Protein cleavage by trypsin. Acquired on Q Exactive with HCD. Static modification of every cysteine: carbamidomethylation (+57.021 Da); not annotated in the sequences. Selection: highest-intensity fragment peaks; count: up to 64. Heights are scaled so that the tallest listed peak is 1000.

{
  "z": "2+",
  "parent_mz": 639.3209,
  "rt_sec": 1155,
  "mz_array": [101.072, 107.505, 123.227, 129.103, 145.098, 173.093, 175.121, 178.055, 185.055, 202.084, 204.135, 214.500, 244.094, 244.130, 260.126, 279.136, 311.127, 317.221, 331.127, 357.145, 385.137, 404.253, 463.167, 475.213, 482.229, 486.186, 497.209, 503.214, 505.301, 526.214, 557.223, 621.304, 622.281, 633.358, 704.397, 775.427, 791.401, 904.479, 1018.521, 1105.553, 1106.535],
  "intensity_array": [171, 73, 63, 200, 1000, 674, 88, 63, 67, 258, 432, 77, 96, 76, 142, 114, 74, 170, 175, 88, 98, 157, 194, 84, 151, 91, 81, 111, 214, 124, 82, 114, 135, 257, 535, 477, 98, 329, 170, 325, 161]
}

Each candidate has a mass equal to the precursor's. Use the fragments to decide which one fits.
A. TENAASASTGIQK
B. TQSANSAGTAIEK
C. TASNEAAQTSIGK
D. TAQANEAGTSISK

Option C, TASNEAAQTSIGK.

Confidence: 0.99
Ions assigned: 145.098 a2; 173.093 b2; 704.397 y7; 775.427 y8; 204.135 y2; 904.479 y9; 1105.553 y11; 202.084 internal SN; 633.358 y6; 505.301 y5; 129.103 y1-H2O; 331.127 internal SNE; 101.072 immonium Q; 317.221 y3; 1018.521 y10; 404.253 y4; 260.126 b3; 503.214 b5; 244.094 internal NE; 486.186 b5-NH3; 357.145 b4-NH3; 475.213 a5; 557.223 b6-NH3